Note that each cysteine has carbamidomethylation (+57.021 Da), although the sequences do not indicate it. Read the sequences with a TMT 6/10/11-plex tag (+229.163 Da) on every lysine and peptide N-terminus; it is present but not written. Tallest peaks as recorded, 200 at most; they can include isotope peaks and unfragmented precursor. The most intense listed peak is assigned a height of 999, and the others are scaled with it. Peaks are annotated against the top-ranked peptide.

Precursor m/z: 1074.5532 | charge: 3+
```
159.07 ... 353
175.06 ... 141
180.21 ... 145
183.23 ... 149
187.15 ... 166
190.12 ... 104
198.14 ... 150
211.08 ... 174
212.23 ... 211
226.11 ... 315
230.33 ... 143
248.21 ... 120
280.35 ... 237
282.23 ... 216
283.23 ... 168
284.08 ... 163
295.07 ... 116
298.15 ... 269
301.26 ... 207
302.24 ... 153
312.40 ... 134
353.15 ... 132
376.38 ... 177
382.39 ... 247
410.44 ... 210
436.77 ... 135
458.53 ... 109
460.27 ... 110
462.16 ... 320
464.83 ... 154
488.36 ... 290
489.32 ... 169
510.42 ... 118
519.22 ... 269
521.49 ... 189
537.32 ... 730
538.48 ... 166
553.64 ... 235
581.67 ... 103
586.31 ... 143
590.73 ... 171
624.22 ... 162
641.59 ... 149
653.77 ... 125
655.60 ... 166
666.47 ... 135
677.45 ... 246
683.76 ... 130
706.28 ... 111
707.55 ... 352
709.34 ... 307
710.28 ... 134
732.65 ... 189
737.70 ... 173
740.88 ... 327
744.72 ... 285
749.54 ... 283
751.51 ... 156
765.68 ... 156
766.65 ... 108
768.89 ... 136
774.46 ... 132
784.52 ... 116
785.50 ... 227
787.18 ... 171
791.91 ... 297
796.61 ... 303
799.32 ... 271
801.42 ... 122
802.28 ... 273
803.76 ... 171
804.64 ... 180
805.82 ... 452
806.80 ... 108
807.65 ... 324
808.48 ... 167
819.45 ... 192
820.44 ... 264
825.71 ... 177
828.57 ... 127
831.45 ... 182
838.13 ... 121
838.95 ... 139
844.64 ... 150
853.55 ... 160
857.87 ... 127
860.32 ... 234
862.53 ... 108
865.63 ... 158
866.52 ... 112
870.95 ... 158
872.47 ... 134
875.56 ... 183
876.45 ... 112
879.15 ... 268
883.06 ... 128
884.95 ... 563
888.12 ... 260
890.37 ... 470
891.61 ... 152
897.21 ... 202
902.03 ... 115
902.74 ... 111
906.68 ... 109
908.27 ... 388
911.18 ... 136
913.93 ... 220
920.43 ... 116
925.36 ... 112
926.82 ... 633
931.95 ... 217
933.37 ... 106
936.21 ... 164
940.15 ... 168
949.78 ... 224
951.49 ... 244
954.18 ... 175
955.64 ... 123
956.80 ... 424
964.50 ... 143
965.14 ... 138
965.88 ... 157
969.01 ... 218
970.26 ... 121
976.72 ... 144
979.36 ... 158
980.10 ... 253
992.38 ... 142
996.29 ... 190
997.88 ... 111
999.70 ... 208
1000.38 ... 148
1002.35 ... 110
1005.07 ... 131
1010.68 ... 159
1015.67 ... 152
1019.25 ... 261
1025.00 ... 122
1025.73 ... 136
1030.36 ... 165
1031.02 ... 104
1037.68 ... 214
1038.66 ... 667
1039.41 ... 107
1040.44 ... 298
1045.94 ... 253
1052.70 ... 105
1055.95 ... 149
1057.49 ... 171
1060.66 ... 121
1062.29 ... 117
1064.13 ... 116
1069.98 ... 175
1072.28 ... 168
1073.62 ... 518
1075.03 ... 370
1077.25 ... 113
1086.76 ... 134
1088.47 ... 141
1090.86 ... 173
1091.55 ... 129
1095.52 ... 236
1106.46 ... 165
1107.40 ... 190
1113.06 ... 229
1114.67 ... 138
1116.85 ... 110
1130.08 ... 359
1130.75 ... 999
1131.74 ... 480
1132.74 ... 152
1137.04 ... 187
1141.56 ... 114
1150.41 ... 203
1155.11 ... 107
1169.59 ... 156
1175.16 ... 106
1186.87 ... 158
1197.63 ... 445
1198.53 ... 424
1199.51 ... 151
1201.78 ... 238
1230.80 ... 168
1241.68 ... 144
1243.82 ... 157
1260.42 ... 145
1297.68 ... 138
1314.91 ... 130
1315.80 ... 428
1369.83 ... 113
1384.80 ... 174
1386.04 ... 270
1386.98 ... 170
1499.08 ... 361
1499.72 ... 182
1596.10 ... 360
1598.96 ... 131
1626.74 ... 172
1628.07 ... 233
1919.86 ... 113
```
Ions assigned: 1130.75 [y11+], 537.32 [y4+], 1131.74 [y11+ 13C], 890.37 [b6+], 1197.63 [b8+], 1198.53 [b8+ 13C], 1499.08 [y15+], 1596.10 [y16+], 159.07 [imm(W)], 707.55 [y6+], 488.36 [b2+], 1386.04 [y14+], 820.44 [y7+], 1201.78 [b20++], 819.45 [b5+], 1626.74 [b11+], 1386.98 [y14+ 13C], 538.48 [y4+ 13C], 1243.82 [y12+], 976.72 [y9+], 175.06 [y1+], 312.40 [y2+], 1314.91 [y13+], 920.43 [y18++]
What it could be:
1. EEPFSAFCWDQPLAALGPGVLAVPQHR, high, 99%
Mass error: +1.5 ppm
Explained intensity: 19%
Backbone bonds with an ion: 17 of 26
From protein: Leukocyte receptor cluster member 9 (LENG9, Q96B70)
Location: 120-146
Protein's organism: Homo sapiens
Stretches of unproven order: E1-E2, P3-S5, F7-C8, D10-Q11, G17-P18, G19-V20, A22-V23, P24-Q25

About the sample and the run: The sample originates from Homo sapiens. Protein cleavage by trypsin. The instrument was Orbitrap Fusion, and the fragmentation method was HCD. Fragment tolerance: 0.5 m/z.